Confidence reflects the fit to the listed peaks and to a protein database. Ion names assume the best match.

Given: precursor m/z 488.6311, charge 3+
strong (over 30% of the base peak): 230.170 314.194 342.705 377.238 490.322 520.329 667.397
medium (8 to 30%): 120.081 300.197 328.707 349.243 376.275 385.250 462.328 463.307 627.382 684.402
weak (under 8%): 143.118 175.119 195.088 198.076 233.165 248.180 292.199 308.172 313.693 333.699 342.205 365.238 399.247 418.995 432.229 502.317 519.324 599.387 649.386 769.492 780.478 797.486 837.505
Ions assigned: 376.28 [y1 +K[+229.1629]], 463.31 [y2 +S], 520.33 [y3 +G], 667.40 [y4 +F], 780.48 [y5 +L], 837.51 [y6 +G], 377.24 [b1 +[+229.1629]-F], 490.32 [b2 +L], 627.38 [b3 +H], 314.19 [b3^2], 684.40 [b4 +G], 342.71 [b4^2], 797.49 [b5 +L], 399.25 [b5^2], 502.32 [y3-H2O], 649.39 [y4-H2O], 333.70 [b4-H2O^2], 349.24 [a1], 462.33 [a2], 599.39 [a3], 769.49 [a5], 195.09 [internal HG], 308.17 [internal LHG], 120.08 [immonium F], 230.17 [intact tag]
Best match: [+229.1629]-FLHGLFGSK[+229.1629]
Certainty: 99%
PTMs: a TMT 6/10/11-plex tag on the N-terminus and a TMT 6/10/11-plex tag on K9; Molecular formula: C65[13C]8H112N14[15N]2O15; Calculated mass: 1462.8702 Da; Matched intensity: 87%; Backbone bonds with an ion: 8 of 8; From protein: sn-1-specific diacylglycerol lipase ABHD11 (ABHD11, Q8NFV4); Protein positions: 62-70; Precursor neutral mass: 1462.871 Da

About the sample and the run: Sampled organism(s): Homo sapiens. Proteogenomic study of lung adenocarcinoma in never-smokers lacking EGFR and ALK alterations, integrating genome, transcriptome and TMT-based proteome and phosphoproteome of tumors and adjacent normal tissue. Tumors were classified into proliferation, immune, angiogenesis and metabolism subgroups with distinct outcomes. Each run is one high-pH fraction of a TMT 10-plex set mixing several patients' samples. Experimental condition: material: lung tissue; clinical group: never-smoker lung adenocarcinoma without EGFR or ALK alteration; extract: tryptic peptides, high-pH reversed-phase fraction, global proteome; fraction: 10. The protease used was trypsin. MS2 spectra: HCD, acquired on Q Exactive.